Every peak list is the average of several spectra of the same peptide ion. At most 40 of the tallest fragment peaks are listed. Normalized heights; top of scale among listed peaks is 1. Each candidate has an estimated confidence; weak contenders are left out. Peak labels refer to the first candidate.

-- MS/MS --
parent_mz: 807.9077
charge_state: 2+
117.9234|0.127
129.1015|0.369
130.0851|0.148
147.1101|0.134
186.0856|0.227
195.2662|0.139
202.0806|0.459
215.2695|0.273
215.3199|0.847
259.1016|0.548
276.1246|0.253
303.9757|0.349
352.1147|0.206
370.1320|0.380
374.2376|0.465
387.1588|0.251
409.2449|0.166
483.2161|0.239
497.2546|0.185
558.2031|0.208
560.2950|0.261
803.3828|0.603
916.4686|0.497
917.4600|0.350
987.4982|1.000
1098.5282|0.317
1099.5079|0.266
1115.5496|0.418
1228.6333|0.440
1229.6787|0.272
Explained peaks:
mz,ion
147.1101,y1
374.2376,y4
560.2950,y6
803.3828,y8
916.4686,y9
987.4982,y10
1115.5496,y11
1228.6333,y12
202.0806,b2
259.1016,b3
387.1588,b4
129.1015,y1-H2O
130.0851,y1-NH3
1098.5282,y11-NH3
370.1320,b4-NH3
483.2161,b5-NH3
186.0856,int. GQ
917.4600,y9 iso1
Sequences that fit:
  SNGQLQALNEADGAVK (confidence 0.99)
Formula: C66H111N21O26; Calculated monoisotopic mass: 1613.8009 Da; From protein: Outer membrane protein assembly factor BamB (bamB, P77774); Residues: 167-182; Protein's organism: Escherichia coli; Order not fixed by the main ion series: S1-N2, N9-E10, A11-D12, G13-V15

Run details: Sample: Escherichia coli. The spectra were recorded with HCD fragmentation.